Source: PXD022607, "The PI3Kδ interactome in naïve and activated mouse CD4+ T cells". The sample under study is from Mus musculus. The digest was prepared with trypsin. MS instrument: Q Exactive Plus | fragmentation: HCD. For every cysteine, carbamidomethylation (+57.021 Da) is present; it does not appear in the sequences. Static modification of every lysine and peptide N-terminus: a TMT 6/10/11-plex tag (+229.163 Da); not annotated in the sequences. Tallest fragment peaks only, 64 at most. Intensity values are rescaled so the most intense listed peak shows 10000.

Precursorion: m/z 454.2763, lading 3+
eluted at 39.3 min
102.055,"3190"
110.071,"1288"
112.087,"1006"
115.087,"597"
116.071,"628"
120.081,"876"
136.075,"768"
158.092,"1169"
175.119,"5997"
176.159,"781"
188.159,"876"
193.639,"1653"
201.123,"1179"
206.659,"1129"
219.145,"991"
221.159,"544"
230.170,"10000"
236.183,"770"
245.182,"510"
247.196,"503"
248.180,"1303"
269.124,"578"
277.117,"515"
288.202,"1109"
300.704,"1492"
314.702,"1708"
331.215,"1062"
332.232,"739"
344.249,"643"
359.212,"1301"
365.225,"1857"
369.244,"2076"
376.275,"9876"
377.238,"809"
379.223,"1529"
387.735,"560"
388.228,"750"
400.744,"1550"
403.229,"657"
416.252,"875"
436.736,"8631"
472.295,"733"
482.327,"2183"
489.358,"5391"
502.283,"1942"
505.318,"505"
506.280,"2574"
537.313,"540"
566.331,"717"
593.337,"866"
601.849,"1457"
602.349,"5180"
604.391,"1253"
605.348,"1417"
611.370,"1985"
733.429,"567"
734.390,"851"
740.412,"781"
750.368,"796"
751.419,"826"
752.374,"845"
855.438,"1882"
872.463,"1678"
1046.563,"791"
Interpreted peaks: y1 +K = 376.275, y2 +L = 489.358, y2^2 = 245.182, y3 +D = 604.391, y4 +E = 733.429, b1^2 +R = 193.639, b3^2 +LE = 314.702, b4^2 +E = 379.223, b5 +D = 872.463, b5^2 = 436.736, b2-NH3 = 482.327, b3-NH3 = 611.370, b4-NH3 = 740.412, b5-NH3 = 855.438, imm(E) = 102.055, imm(R-NH3) = 112.087, tag ion = 230.170
Proposed peptide: RLEEDLK
ID confidence: 99%
Could also be: none
Modifications: only the fixed ones; Theoretical neutral mass: 1359.8128 Da; Precursor error: -4.2 ppm; Share of listed intensity explained: 49%; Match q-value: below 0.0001; Precursor neutral mass: 1359.807 Da; Order not fixed by the main ion series: L2-E3